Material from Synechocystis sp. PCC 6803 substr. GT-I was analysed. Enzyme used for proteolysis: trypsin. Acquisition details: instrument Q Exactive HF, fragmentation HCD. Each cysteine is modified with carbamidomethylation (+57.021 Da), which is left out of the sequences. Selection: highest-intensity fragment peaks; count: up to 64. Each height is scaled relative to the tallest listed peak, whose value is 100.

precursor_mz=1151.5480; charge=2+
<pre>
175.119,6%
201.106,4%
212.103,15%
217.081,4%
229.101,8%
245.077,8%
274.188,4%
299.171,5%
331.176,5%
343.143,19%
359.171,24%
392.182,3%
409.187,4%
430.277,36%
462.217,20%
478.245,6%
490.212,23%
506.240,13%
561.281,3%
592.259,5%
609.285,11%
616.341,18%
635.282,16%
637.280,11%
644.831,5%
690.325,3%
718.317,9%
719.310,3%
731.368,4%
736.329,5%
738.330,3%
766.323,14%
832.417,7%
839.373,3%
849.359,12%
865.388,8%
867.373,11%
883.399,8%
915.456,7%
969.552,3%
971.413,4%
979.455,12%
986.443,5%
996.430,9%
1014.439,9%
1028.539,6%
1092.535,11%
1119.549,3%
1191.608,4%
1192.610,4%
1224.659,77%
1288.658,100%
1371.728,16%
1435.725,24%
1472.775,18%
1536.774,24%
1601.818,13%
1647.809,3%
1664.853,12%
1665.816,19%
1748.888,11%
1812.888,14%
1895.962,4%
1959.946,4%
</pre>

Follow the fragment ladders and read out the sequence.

The precursor is at m/z 1151.5480, its charge is 2+, and its neutral mass is 2301.081 Da.

y series (read from the C-terminus; start 19.018, water plus a proton):
y1 175.119: +156.101 = R
y2 274.188: +99.069 = V
y(n) 430.277: +156.089 = a gap that fits R, or G + V (order open)
y(n) 616.341: +186.064 = a gap that fits W, or A + D, or E + G (order open)
y(n) 731.368: +115.027 = D
y(n) 832.417: +101.049 = T
y(n) 979.455: +147.038 = M(+15.99)
y(n) 1092.535: +113.080 = L/I
y(n) 1191.608: +99.073 = V
y(n) 1288.658: +97.050 = P
y(n) 1435.725: +147.067 = F
y(n) 1536.774: +101.049 = T
y(n) 1665.816: +129.042 = E
y(n) 1812.888: +147.072 = F
y(n) 1959.946: +147.058 = F
From the last y ion to the whole peptide (MH+): 342.14 = an unassigned stretch

b series, read from the N-terminus, beginning at a proton (1.007):
b2 229.101: +228.094 = a gap that fits D + L/I, or E + V, or M + P, or N + N (order open)
b3 343.143: +114.042 = N
b4 490.212: +147.069 = F
b5 637.280: +147.068 = F
b6 766.323: +129.043 = E
b7 867.373: +101.050 = T
b8 1014.439: +147.066 = F

The steps fix [gap 228.094]NFFETFPVLM[Oxidation]TD[gap 186.064][gap 156.089]VR, where a mass stands for residues that they leave open. Read L as L or I.

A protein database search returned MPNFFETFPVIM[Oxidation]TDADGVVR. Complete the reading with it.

- MP: calculated 228.093, observed 228.094
- AD: calculated 186.064, observed 186.064
- GV: calculated 156.090, observed 156.089
The peptide's calculated mass is 2301.081 Da.

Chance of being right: 99%
Peak identities: {"175.119": "y1", "201.106": "a2", "212.103": "internal PN", "217.081": "internal TD", "229.101": "b2", "274.188": "y2", "343.143": "b3", "359.171": "internal PNF", "409.187": "internal NFF", "430.277": "y4", "462.217": "a4", "490.212": "b4", "506.240": "internal PNFF", "609.285": "a5", "616.341": "y6", "635.282": "internal PNFFE", "637.280": "b5", "644.831": "y12++", "731.368": "y7", "736.329": "internal PNFFET", "738.330": "a6", "766.323": "b6", "832.417": "y8", "839.373": "a7", "849.359": "b7-H2O", "867.373": "b7", "915.456": "y9-CH4SO", "979.455": "y9", "986.443": "a8", "996.430": "b8-H2O", "1014.439": "b8", "1028.539": "y10-CH4SO", "1092.535": "y10", "1119.549": "precursor-CH4SO++", "1191.608": "y11", "1192.610": "y11 iso1", "1224.659": "y12-CH4SO", "1288.658": "y12", "1371.728": "y13-CH4SO", "1435.725": "y13", "1472.775": "y14-CH4SO", "1536.774": "y14", "1601.818": "y15-CH4SO", "1647.809": "y15-H2O", "1665.816": "y15", "1748.888": "y16-CH4SO", "1812.888": "y16", "1895.962": "y17-CH4SO", "1959.946": "y17"}